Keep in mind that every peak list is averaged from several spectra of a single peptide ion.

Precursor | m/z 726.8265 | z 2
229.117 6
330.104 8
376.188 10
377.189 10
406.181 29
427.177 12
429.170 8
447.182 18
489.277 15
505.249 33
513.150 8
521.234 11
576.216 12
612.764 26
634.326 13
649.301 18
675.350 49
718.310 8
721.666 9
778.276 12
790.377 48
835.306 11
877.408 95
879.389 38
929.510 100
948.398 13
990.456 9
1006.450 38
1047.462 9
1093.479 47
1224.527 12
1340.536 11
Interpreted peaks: 229.117 = b_2, 406.181 = y_3, 429.170 = b_4-H2O, 447.182 = b_4, 505.249 = y_4, 576.216 = b_5, 612.764 = y_11++, 675.350 = y_6, 718.310 = precursor-NH3++, 778.276 = b_7, 790.377 = y_7, 835.306 = b_8, 877.408 = y_8, 948.398 = b_9, 1006.450 = y_9, 1047.462 = b_10, 1093.479 = y_10, 1224.527 = y_11
Assignment: IDMSESDGLVC[Carbamidomethyl]AR
How sure: high
Theoretical neutral mass: 1451.6385 Da | Matched intensity: 64% | Bond coverage: 9 of 12

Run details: Sample source (organism): Zea mays. The technique used to fragment the peptides was CID.